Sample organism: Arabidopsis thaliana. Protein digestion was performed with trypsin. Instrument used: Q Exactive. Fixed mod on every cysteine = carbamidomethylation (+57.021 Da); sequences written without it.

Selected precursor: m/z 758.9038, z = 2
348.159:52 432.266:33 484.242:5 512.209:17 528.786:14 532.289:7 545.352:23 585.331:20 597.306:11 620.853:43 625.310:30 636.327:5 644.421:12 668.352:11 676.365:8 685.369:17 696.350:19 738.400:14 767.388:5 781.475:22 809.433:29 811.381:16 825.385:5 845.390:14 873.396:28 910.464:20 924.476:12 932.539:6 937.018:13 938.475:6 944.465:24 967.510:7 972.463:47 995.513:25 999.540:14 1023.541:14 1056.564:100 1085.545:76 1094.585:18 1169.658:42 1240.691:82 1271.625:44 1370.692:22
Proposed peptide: FEALGW(diox)HVIWVK
Est. probability: 90%
Cleavages seen: 11 of 11
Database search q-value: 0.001
Precursor neutral mass: 1515.793 Da
Residues the ladder does not order: none
Peak annotations:
ion	m/z
y3 +WVK	432.266
y4 +I	545.352
y5 +V	644.421
y6 +H	781.475
y7 +W(diox)	999.540
y8 +G	1056.564
y8²⁺	528.786
y9 +L	1169.658
y9²⁺	585.331
y10 +A	1240.691
y10²⁺	620.853
y11²⁺ +E	685.369
b3 +FEA	348.159
b7	873.396
b8 +V	972.463
b9 +I	1085.545
b10 +W	1271.625
b10²⁺	636.327
b11 +V	1370.692
y11-H2O²⁺	676.365
a8	944.465